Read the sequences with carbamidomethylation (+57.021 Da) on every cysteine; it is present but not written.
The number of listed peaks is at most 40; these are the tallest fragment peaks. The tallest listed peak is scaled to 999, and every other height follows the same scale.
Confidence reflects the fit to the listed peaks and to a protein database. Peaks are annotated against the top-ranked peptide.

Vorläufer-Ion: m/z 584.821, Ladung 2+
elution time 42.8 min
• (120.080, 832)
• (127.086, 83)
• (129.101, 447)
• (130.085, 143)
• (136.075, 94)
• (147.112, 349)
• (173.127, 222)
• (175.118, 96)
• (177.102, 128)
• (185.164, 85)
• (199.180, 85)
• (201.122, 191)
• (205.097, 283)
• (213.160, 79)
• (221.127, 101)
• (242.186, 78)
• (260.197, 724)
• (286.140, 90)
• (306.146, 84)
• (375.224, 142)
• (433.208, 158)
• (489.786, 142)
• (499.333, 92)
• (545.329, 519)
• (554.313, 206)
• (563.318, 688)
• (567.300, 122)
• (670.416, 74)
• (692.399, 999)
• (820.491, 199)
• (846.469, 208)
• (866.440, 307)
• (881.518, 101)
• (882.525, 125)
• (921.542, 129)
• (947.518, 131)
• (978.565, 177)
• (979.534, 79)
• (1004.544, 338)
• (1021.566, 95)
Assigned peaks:
- y1 +K, 147.112
- y2 +L, 260.197
- y3 +D, 375.224
- y5 +GL, 545.329
- y6 +F, 692.399
- y9 +GTK[Carbamyl], 1021.566
- b2 +FG, 205.097
- b3 +T, 306.146
- y1-H2O, 129.101
- y1-NH3, 130.085
- y2-H2O, 242.186
- y7-NH3, 846.469
- y8-NH3, 947.518
- y9-NH3, 1004.544
- a2, 177.102
- GLD internal, 286.140
- FGLD internal, 433.208
- F immonium, 120.080
Best match: FGTK[Carbamyl]FGLDLK
Probability correct: 55%
Other contenders: [Carbamyl]-FGTKFGLDLK (confidence 35%)
Too few site-determining ions to place the modification firmly.
Protein's organism: Mus musculus; Observed mass: 1167.627 Da

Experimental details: Species of origin: Mus musculus. Experimental condition: material: liver; extract: carbamyl-lysine peptide immunoenrichment. Proteins were cut into peptides with trypsin. Tandem mass spectra were obtained on Orbitrap Fusion Lumos by means of HCD fragmentation.